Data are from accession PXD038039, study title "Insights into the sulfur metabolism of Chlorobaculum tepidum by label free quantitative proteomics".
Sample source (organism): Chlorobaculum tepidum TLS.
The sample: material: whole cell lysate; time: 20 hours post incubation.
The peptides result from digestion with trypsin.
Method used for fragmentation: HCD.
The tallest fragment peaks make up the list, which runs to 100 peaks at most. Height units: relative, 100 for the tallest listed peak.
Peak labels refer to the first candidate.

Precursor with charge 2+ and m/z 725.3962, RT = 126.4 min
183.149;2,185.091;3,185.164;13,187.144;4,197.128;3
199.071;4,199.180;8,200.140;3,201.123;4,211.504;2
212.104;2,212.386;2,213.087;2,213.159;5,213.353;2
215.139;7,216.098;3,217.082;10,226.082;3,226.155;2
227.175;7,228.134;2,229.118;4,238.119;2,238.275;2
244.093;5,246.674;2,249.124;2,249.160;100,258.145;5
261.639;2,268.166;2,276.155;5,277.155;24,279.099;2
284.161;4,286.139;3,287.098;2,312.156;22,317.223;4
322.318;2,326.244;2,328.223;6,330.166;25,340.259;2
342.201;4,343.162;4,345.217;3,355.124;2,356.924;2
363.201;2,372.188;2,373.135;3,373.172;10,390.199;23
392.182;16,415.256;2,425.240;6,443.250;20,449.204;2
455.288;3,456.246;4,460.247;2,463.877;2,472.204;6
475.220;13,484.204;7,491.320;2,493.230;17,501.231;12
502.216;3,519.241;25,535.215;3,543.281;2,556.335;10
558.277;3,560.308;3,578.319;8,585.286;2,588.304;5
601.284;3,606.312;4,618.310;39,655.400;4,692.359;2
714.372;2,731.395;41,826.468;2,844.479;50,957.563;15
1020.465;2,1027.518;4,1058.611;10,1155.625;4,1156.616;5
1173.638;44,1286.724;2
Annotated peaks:
276.155,y2 +EK
390.199,y3 +N
519.241,y4 +E
618.310,y5 +V
731.395,y6 +I
844.479,y7 +I
957.563,y8 +L
1058.611,y9 +T
1173.638,y10 +D
1286.724,y11 +I
277.155,b2 +YI
392.182,b3 +D
493.230,b4 +T
606.312,b5 +L
258.145,y2-H2O
372.188,y3-H2O
373.172,y3-NH3
501.231,y4-H2O
502.216,y4-NH3
601.284,y5-NH3
714.372,y6-NH3
826.468,y7-H2O
1155.625,y10-H2O
578.319,y10-H2O++
475.220,b4-H2O
588.304,b5-H2O
1156.616,b10-H2O
249.160,a2
185.164,int. IV-CO
187.144,int. TL-CO
197.128,int. TL-H2O
199.071,int. DT-H2O
199.180,int. LI-CO
201.123,int. ID-CO
213.159,int. IV
215.139,int. TL
216.098,int. EN-CO
217.082,int. DT
226.082,int. EN-H2O
227.175,int. LI
229.118,int. ID
244.093,int. EN
312.156,int. IDT-H2O
326.244,int. IIV
328.223,int. TLI
330.166,int. IDT
340.259,int. LII
342.201,int. IVE
343.162,int. VEN
355.124,int. ENE-H2O
373.135,int. ENE
443.250,int. IDTL
455.288,int. IIVE
456.246,int. IVEN
472.204,int. VENE
Possible identities:
1. YIDTLIIVENEK | near certain
Mods: none
Chemical formula: C66H108N14O22
Calculated mass: 1448.7763 Da
Mass error: +1.1 ppm
Share of listed intensity explained: 85%
From protein: Cell division protein FtsZ (ftsZ, Q8KGD8)
Location: 163-174
Taxon: Chlorobaculum tepidum
Measured neutral mass: 1448.778 Da